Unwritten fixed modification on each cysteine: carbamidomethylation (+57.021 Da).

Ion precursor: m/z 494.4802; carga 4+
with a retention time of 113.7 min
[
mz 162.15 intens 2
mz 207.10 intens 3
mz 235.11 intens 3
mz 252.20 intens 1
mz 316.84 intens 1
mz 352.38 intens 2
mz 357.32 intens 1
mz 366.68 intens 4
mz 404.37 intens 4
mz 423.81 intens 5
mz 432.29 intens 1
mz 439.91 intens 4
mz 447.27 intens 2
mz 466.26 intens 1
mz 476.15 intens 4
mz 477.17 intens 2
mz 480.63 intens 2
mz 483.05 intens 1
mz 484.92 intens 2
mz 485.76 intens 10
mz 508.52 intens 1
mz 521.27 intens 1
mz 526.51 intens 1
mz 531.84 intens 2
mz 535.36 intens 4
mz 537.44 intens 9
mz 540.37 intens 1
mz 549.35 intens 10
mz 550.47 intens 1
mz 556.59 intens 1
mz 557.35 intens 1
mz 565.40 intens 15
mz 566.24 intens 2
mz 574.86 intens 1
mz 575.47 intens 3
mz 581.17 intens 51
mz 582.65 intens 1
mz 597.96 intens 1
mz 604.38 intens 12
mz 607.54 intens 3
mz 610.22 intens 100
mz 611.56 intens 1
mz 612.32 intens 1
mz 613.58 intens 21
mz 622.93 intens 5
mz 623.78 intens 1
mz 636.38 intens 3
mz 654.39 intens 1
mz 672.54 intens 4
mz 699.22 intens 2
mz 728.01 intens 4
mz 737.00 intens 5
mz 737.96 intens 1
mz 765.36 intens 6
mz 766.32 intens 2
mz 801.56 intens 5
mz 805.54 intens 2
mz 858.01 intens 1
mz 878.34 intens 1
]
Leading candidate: FSMHEVDNHIEDFLNK
Confidence: 0.99
Modified residues: none | Monoisotopic mass: 1973.8942 Da | Cleavages seen: 11 of 15 | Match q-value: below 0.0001 | Observed mass: 1973.892 Da | Stretches of unproven order: N8-H9, D12-F13, L14-K16
Peak labels: 207.10 -> a2 | 235.11 -> b2 | 423.81 -> b7(2+) | 439.91 -> y7(2+) | 485.76 -> b12(3+) or y12-18(3+) | 537.44 -> y13(3+) | 549.35 -> b9(2+) | 565.40 -> y9(2+) | 581.17 -> y14(3+) | 610.22 -> y15(3+) | 622.93 -> y10(2+) | 636.38 -> y5 | 672.54 -> y11(2+) | 737.00 -> y12(2+) | 765.36 -> y6 | 766.32 -> y6 isotope | 801.56 -> b13(2+) | 805.54 -> y13(2+)

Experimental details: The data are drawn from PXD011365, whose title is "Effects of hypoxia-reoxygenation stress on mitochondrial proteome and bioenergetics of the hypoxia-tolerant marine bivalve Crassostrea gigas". Organism(s): Magallana gigas. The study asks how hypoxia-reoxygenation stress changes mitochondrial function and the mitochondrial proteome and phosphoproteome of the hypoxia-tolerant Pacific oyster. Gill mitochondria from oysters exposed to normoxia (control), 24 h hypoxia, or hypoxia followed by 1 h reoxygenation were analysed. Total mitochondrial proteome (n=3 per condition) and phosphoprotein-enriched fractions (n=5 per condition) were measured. The sample: material: gill mitochondria; extract: phosphoprotein-enriched mitochondrial proteins. Cleaved with trypsin. Tandem mass spectra were obtained by CID. Expect fragment mass errors of up to 0.5 m/z.